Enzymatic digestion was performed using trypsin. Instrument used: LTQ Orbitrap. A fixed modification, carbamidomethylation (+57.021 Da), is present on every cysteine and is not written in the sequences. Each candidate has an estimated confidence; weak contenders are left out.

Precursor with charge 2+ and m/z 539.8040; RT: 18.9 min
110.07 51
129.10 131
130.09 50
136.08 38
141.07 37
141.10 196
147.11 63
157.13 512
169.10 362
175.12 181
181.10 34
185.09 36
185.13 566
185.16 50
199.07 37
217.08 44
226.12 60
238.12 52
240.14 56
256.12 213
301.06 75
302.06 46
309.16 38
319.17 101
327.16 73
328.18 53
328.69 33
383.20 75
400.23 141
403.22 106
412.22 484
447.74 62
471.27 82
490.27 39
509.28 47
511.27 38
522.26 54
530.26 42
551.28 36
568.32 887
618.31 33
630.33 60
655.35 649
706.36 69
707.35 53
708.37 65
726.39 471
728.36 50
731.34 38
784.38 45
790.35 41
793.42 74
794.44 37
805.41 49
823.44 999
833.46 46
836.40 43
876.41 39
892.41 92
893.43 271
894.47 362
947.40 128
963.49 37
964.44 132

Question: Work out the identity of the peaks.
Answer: 175.12: y1, 400.23: y3, 471.27: y4, 568.32: y5, 655.35: y6, 328.18: y6^2+, 726.39: y7, 823.44: y8, 412.22: y8^2+, 894.47: y9, 447.74: y9^2+, 185.13: b2, 383.20: y3-17, 319.17: y6-18^2+, 403.22: y8-18^2+, 157.13: a2, 141.10: int AP-28, 169.10: int AP, 185.09: int SP, 226.12: int PQ, 240.14: int APA, 327.16: int APAS

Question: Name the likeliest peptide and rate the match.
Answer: AIAPASPAPQR
Reliability: 0.99